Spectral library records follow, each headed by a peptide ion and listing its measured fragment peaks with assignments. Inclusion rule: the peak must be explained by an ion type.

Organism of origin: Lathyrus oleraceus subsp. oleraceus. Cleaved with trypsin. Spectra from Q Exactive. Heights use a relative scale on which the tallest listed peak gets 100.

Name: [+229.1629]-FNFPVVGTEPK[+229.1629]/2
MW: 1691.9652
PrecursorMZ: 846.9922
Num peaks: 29
120.08 8 F immonium
169.13 8 PV-CO internal
197.13 7 PV internal
230.17 100 tag ion
234.12 3 NF-CO internal
262.12 2 NF internal
296.20 3 PVV internal
349.24 19 a1
376.28 21 y1
377.24 31 b1
463.29 19 a2
473.33 100 y2
491.28 63 b2
584.36 8 y3-H2O
602.37 5 y3
610.35 57 a3
638.35 40 b3
703.42 5 y4
735.41 6 b4
742.43 2 y5-H2O
760.44 23 y5
806.48 13 a5
834.47 18 b5
859.50 11 y6
933.54 7 b6
990.56 5 b7
1055.64 10 y8
1063.61 3 a8
1091.61 3 b8
Posterior probability: 99%